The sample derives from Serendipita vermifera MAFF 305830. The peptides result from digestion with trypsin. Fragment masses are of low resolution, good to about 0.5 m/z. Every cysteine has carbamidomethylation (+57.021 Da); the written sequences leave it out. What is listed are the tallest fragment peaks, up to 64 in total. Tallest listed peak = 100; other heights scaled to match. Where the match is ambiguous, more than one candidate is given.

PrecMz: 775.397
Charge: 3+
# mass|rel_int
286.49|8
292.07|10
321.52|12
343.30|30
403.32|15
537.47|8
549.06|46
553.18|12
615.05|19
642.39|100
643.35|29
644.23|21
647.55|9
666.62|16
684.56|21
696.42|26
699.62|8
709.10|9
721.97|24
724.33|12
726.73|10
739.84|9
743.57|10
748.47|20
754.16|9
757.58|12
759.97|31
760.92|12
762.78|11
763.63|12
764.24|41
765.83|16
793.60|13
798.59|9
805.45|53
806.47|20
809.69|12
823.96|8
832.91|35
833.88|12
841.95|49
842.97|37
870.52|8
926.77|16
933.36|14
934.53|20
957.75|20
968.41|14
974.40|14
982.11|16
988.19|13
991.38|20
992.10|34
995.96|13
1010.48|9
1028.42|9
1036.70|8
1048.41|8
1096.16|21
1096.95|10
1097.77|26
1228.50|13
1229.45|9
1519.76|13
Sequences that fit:
- SIN[+0.9840]KADTLIDGVYQYPTTPAR (70%)
Precursor neutral mass: 2323.169 Da
Identified fragments:
343.30,y3
403.32,y7^2+
549.06,y9^2+
615.05,b12^2+
642.39,y6
643.35,y6 M+1
684.56,y12^2+
696.42,b13^2+
709.10,y19^3+
805.45,y7
806.47,y7 M+1
832.91,b15-H2O^2+
841.95,b15^2+
933.36,y8
957.75,b9
991.38,b18^2+
1228.50,b12
1229.45,b12 M+1
1519.76,b14